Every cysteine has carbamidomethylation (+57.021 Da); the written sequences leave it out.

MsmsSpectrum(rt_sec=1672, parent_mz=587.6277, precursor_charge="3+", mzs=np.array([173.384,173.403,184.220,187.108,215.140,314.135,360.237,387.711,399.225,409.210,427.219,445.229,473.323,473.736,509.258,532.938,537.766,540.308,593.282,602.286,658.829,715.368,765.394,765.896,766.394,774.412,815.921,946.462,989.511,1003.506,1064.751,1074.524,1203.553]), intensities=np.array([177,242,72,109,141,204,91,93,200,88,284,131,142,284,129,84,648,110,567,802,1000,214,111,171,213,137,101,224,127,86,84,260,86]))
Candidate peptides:
* ETTIIEGAGDDADIKGR - 0.99
Chemical formula: C72H121N21O30 | Precursor error: +1.4 ppm | Share of listed intensity explained: 80% | Taxon: Ferrimicrobium acidiphilum | Neutral mass: 1759.861 Da | Order not shown by the fragments: E1-T2, G9-D10, D11-D13, K15-R17
Assigned peaks: {"y3": 360.24, "y4": 473.32, "y7": 774.41, "y7^2": 387.71, "y9": 946.46, "y9^2": 473.74, "y10^2": 509.26, "y11": 1074.52, "y11^2": 537.77, "y12": 1203.55, "y12^2": 602.29, "y13^2": 658.83, "y14^2": 715.37, "y15^2": 765.90, "b4": 445.23, "y12-H2O^2": 593.28, "b3-H2O": 314.14, "b4-H2O": 427.22, "b5-H2O": 540.31, "internal TI": 215.14, "y15^2 iso1": 766.39}

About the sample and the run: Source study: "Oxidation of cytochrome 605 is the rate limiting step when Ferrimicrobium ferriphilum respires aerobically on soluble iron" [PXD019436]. Taxon: Ferrimicrobium acidiphilum DSM 19497. The sample: run type: fraction series; strain: DSM 19497; material: cells; fraction: basic reverse phase fraction 02. Enzyme: trypsin. Mass spectrometer Orbitrap Fusion, fragmentation HCD.